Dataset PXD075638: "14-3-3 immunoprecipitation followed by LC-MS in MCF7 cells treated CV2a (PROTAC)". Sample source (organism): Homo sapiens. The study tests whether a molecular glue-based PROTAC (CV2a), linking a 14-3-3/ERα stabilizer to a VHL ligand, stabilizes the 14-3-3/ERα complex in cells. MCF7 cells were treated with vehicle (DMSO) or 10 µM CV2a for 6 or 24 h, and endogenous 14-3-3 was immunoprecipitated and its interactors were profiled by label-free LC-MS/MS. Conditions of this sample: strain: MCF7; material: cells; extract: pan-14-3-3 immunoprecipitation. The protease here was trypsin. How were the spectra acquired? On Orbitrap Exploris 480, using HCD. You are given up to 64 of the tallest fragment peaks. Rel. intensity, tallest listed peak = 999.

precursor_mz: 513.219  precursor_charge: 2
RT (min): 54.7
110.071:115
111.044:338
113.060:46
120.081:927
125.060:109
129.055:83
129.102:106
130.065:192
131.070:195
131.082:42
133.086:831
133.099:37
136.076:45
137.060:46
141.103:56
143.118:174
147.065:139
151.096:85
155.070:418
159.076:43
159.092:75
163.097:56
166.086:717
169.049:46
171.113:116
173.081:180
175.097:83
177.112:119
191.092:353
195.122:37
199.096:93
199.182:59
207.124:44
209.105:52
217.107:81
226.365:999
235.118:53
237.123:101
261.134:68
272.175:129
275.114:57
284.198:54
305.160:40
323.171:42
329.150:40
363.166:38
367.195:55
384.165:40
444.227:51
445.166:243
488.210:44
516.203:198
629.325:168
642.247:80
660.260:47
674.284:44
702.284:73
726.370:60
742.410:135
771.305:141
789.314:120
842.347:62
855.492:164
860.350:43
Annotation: 166.086 is y1+ +F, 237.123 is y2+ +A, 445.166 is b3+ +C[Carbamidomethyl]FH, 516.203 is b4+ +A, 702.284 is b5+ +W, 789.314 is b6+ +S, 860.350 is b7+ +A, 771.305 is b6-H2O+, 842.347 is b7-H2O+, 488.210 is a4+, 674.284 is a5+, 110.071 is H immonium, 120.081 is F immonium, 159.092 is W immonium
Top hit: C[Carbamidomethyl]FHAWSAF (98%)
Intensity explained: 30% | Backbone bonds with an ion: 5 of 7 | Peptide ends: one end was not made by the enzyme